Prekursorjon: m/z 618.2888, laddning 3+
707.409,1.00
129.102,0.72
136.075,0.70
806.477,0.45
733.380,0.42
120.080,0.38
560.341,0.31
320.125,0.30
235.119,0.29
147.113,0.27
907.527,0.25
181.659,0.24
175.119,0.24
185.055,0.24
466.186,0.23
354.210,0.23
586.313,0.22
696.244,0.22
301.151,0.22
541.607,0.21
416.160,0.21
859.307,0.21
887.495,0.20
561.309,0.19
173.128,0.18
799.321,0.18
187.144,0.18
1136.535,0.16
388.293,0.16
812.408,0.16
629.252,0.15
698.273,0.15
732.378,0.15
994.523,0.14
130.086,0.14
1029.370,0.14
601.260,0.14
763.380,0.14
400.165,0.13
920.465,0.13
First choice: DDPHAC[+57.0215]YSTVFD[+57.0215]KLK
Certainty: 85%
Formula: C81H121N21O27S; Calculated monoisotopic mass: 1851.8461 Da; Mass error: -0.9 ppm; Intensity explained: 67%; Bond coverage: 10 of 14; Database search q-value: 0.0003; From protein: Albumin (ALB, P02769); Measured neutral mass: 1851.845 Da; Order taken from the database: H4-C6, K13-L14
Ions assigned: {"immonium F": 120.08, "y1-H2O": 129.10, "y1-NH3": 130.09, "immonium Y": 136.08, "y1": 147.11, "internal PH": 235.12, "internal D[+57.0215]K": 301.15, "internal FD[+57.0215]": 320.13, "y5^2+": 354.21, "y3": 388.29, "internal PHAC[+57.0215]": 466.19, "y13^3+": 541.61, "y4": 560.34, "internal FD[+57.0215]KL": 561.31, "internal PHAC[+57.0215]Y": 629.25, "b6": 696.24, "y5": 707.41, "y12^2+": 763.38, "y6": 806.48, "b7": 859.31, "y7": 907.53, "b9-H2O": 1029.37}

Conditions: Sample source (organism): Mus musculus. Conditions of this sample: material: keratinocytes; genotype: Cre-inducible TurboID-MAP3K1 transgenic. Proteolytic enzyme: trypsin. The spectra come from Orbitrap Eclipse, and fragmentation was by HCD.